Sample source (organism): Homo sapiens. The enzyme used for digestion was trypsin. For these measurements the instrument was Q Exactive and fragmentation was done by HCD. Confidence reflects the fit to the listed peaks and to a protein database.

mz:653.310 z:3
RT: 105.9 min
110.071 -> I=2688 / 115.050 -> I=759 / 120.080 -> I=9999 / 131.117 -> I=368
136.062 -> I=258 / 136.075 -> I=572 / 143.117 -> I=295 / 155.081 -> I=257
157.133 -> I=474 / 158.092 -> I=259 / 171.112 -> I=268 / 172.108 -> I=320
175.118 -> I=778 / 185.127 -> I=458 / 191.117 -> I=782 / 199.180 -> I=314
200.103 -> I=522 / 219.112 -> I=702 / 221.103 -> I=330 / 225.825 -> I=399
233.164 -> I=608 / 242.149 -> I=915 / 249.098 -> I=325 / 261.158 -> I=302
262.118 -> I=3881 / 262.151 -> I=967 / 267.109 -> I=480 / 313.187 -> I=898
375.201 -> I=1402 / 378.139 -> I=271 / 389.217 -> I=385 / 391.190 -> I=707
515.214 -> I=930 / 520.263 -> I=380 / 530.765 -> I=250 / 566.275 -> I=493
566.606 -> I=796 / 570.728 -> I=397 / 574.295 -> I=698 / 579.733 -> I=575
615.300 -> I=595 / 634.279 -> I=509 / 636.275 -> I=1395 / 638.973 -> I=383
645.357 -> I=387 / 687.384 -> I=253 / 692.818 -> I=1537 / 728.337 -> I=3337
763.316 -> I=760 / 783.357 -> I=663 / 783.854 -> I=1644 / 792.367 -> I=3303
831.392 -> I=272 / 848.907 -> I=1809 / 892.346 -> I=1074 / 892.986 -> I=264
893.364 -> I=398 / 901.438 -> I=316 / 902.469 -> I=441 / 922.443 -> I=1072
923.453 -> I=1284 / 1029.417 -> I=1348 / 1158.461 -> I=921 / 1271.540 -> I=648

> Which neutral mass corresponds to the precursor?
(m/z − 1.00728) × 3 = 1956.908 Da.

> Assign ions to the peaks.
{"175.12": "y1 +R", "262.15": "y2 +S", "391.19": "y3 +E", "634.28": "y5 +QD", "763.32": "y6 +E", "1029.42": "y8 +HE", "515.21": "y8 2+", "1158.46": "y9 +E", "579.73": "y9 2+", "1271.54": "y10 +L", "636.28": "y10 2+", "692.82": "y11 2+ +I", "728.34": "y12 2+ +A", "792.37": "y13 2+ +Q", "566.28": "y14 3+ +L", "922.44": "y15 2+ +F", "615.30": "y15 3+", "115.05": "b1 +[Carbamyl]-A", "262.12": "b2 +F", "375.20": "b3 +L", "574.30": "b5 +QA", "687.38": "b6 +I", "158.09": "y1-NH3", "570.73": "y9-H2O 2+", "783.36": "y13-H2O 2+", "783.85": "y13-NH3 2+", "157.13": "internal AI-CO", "172.11": "internal QA-CO", "185.13": "internal AI", "200.10": "internal QA", "233.16": "internal FL-CO", "242.15": "internal LQ", "249.10": "internal EH-H2O", "261.16": "internal FL", "267.11": "internal EH", "313.19": "internal LQA", "389.22": "internal FLQ", "110.07": "immonium H", "120.08": "immonium F", "566.61": "y14 3+ 13C"}

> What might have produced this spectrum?
[Carbamyl]-AFLQAILEHEEQDESR, 85%; else anything else, 15%